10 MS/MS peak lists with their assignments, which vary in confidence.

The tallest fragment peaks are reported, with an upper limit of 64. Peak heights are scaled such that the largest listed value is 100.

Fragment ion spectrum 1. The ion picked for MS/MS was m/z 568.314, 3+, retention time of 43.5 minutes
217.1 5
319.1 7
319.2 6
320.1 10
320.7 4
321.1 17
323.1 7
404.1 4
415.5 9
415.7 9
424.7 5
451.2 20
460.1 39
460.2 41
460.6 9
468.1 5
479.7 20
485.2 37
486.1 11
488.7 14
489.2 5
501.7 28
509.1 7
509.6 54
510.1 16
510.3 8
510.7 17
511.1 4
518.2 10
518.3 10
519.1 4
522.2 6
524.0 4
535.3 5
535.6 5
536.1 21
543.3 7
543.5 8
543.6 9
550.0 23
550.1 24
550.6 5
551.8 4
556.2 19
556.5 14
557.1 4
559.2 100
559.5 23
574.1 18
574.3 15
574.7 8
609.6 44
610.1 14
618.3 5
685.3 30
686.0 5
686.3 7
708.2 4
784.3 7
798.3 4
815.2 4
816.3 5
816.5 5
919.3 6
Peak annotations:
y5 485.2
y6 556.2
y7 685.3
y8 784.3
y11 2+ 543.6
b3 618.3
b6 919.3
b6 2+ 460.2
b7 2+ 509.6
b8 2+ 574.3
b9 2+ 609.6
y5 isotope 486.1
Putative peptide: [+304.2071]-EAITEAVEAPAAAR
P(correct): 0.90
Close rivals: n/a

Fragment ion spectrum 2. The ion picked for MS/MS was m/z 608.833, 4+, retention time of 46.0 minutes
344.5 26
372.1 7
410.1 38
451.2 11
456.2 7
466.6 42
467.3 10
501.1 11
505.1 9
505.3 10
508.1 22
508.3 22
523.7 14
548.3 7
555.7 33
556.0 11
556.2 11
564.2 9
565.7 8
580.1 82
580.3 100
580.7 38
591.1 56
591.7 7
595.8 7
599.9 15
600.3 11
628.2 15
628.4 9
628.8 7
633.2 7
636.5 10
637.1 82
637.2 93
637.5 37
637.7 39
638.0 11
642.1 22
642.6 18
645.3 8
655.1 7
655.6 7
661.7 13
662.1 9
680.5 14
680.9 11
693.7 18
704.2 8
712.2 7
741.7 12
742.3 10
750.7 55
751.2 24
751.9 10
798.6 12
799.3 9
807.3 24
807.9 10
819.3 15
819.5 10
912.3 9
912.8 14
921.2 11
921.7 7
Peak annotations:
y1 451.2
y2 508.1
y6 2+ 505.3
y7 2+ 555.7
y8 2+ 637.2
y9 2+ 693.7
y10 2+ 750.7
y11 2+ 807.3
y13 2+ 921.7
b3 591.1
b5 819.3
b8 2+ 580.3
b9 2+ 661.7
b10 2+ 712.2
b13 2+ or y13-H2O 2+ 912.3
Putative peptide: [+304.2071]-TGQPMINLYTDRETGK[+304.2071]
P(correct): 0.99
Close rivals: n/a

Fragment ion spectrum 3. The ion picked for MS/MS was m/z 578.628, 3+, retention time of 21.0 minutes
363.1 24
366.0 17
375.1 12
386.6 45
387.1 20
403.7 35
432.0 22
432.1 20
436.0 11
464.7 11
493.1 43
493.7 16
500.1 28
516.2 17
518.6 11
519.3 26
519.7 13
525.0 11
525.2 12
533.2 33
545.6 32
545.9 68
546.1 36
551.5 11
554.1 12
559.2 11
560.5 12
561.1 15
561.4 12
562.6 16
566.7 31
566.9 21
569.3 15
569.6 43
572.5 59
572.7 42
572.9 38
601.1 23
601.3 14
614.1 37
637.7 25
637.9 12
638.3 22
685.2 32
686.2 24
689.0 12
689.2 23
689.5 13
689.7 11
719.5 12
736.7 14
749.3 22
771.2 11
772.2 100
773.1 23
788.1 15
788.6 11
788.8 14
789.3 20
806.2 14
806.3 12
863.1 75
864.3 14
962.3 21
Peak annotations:
y3 363.1
y4 500.1
y5 614.1
y6 685.2
y7 772.2
y7 2+ 386.6
y9 2+ 464.7
y10 2+ 493.1
y12 2+ 601.1
b2 533.2
b4 749.3
b5 806.3
b8 2+ 525.2
b12 2+ 736.7
precursor-H2O 3+ 572.5
y7 isotope 773.1
Putative peptide: [+304.2071]-IDSEGGVSANHTSR
P(correct): 0.99
Close rivals: n/a

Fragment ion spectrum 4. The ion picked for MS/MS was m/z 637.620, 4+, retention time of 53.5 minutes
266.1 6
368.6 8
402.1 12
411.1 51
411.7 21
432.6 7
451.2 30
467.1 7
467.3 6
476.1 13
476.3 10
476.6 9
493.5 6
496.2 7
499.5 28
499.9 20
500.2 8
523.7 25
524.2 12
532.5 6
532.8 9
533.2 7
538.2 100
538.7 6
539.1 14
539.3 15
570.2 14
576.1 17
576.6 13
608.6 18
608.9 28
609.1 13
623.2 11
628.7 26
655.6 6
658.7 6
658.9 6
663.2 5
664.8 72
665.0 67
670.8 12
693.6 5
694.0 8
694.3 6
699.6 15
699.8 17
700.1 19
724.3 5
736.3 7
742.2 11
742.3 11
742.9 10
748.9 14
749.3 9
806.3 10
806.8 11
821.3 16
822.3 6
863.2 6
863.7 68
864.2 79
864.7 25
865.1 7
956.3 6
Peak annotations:
y1 451.2
y2 538.2
y4 724.3
y5 821.3
y5 2+ 411.1
y8 2+ 742.3
b2 476.1
b3 623.2
b4 736.3
b7 2+ 532.8
b8 2+ 748.9
b9 2+ 806.8
b10 2+ 863.7
b7-H2O 2+ 523.7
y5 isotope 822.3
Putative peptide: [+304.2071]-NGFIQSLK[+304.2071]DDPSVSK[+304.2071]
P(correct): 0.99
Close rivals: n/a

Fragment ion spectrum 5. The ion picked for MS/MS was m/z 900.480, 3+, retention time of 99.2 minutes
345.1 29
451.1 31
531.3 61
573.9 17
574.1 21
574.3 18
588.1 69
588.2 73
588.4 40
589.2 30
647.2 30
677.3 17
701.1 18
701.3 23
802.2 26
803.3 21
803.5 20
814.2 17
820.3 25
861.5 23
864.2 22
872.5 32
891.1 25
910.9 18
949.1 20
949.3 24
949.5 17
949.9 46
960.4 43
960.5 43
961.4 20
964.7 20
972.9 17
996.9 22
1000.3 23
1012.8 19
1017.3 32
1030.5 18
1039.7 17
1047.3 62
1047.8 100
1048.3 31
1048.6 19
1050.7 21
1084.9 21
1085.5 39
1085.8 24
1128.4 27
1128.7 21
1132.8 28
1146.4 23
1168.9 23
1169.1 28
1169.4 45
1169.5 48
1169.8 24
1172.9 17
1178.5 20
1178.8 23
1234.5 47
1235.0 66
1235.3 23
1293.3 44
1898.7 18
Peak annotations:
y3 345.1
y5 531.3
y6 588.2
y7 701.3
y8 802.2
y9 2+ 451.1
b4 677.3
b7 960.5
b9 1146.4
b9 2+ 573.9
b10 1293.3
b15 2+ 949.9
b16 2+ 1000.3
b18 2+ 1085.5
b19 2+ 1128.7
b20 2+ 1178.5
b21 2+ 1235.0
y17-H2O 2+ 910.9
b20-H2O 2+ 1169.1
b6 or y16-H2O 2+ 861.5
b7 isotope 961.4
Putative peptide: [+304.2071]-SDAVALVDAFDFQDVTLGSVLGR
P(correct): 0.99
Close rivals: n/a

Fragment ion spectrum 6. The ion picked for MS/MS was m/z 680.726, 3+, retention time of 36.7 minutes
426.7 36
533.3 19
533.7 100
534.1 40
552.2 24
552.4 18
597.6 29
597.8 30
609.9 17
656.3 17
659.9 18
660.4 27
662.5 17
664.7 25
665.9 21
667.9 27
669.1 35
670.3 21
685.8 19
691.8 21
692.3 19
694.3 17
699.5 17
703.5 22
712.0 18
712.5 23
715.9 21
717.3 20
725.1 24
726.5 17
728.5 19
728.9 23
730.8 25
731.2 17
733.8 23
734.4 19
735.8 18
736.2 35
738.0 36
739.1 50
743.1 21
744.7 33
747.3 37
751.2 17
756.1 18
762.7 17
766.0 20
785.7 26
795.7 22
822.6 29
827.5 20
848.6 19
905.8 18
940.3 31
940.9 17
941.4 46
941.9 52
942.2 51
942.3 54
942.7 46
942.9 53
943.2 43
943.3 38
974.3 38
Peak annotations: -
Putative peptide: unassigned

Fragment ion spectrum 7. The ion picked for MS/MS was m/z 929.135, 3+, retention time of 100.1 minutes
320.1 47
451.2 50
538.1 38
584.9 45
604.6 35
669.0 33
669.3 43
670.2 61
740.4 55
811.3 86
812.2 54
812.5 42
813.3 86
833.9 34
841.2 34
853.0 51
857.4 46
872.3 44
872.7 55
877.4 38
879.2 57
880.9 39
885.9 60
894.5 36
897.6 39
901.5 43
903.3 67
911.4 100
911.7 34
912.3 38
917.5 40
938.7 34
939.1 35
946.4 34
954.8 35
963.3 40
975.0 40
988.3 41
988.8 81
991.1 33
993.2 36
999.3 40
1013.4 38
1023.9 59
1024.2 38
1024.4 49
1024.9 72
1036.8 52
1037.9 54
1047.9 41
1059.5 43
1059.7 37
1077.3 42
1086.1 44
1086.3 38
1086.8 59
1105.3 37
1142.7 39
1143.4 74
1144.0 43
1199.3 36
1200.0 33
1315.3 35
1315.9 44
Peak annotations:
b13 2+ 857.4
b16 2+ 1036.8
b17 2+ 1086.1
b18 2+ 1142.7
b19 2+ 1199.3
Putative peptide: [+304.2071]-QDPNYLATMAMDGMEVVILDVR
P(correct): 0.60
Close rivals: n/a

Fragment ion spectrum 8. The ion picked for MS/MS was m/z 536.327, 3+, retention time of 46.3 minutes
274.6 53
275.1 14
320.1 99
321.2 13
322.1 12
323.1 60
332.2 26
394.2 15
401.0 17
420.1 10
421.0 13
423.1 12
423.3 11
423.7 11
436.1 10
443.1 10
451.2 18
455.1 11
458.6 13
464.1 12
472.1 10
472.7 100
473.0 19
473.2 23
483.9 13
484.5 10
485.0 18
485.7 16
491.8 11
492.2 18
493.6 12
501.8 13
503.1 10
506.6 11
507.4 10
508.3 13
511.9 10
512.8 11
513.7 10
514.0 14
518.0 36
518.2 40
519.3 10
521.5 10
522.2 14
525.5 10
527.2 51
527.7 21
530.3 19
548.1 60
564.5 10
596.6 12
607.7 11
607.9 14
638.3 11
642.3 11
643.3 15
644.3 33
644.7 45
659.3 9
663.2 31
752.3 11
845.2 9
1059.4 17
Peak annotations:
y1 451.2
y2 548.1
y2 2+ 274.6
y3 663.2
y3 2+ 332.2
b3 659.3
b5 845.2
b5 2+ 423.1
b6 2+ 472.7
b7 1059.4
Putative peptide: [+304.2071]-ILQEGVDPK[+304.2071]
P(correct): 0.60
Close rivals: n/a

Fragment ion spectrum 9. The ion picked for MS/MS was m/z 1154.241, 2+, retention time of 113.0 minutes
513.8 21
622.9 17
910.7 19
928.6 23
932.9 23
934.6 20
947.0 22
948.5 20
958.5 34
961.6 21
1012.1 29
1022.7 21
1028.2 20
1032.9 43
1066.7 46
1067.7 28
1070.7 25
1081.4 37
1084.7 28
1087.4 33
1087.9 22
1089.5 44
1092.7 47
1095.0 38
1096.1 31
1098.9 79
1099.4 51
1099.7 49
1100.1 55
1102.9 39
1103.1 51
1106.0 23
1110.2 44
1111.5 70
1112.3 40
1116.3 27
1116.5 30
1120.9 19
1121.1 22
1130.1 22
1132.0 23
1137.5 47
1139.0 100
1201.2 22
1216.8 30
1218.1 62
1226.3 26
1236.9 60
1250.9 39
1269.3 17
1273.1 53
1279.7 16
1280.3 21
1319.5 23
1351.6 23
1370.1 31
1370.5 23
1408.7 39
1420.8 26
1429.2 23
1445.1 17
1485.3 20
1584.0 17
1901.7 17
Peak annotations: -
Putative peptide: unidentified

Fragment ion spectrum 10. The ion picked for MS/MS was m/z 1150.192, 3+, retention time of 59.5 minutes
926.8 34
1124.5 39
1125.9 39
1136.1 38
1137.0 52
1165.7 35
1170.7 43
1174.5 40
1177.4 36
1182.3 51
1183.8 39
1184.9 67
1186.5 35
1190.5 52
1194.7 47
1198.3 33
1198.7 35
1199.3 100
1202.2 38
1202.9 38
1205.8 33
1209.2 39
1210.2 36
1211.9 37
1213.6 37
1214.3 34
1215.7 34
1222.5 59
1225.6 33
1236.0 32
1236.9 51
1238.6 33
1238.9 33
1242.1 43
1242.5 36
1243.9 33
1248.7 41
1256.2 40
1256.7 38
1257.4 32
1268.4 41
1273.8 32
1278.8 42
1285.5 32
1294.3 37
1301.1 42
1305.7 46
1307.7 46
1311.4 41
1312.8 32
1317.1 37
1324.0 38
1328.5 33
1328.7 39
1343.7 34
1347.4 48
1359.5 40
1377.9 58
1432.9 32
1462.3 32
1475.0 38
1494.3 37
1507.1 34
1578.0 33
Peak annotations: -
Putative peptide: no reliable match

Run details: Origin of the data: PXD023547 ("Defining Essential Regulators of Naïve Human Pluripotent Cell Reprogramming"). The material is from Homo sapiens. The study identifies regulators of human primed-to-naïve pluripotent stem cell reprogramming using a genome-wide CRISPR screen. The mass spectrometry part uses qPLEX-RIME to compare chromatin-bound interactors of the PRC1.3 subunit PCGF3 in primed cells, primed cells after 48 hours in 5i/L/A reprogramming medium, naïve cells and primed cells lacking PCGF3/5, multiplexed with TMT 16-plex. Sample details: material: pluripotent stem cell chromatin; extract: anti-PCGF3+5 chromatin immunoprecipitation (RIME). The proteins were cleaved with trypsin. MS2 spectra: CID, acquired on Orbitrap Fusion Lumos. Fragment m/z values are accurate only to about 0.5.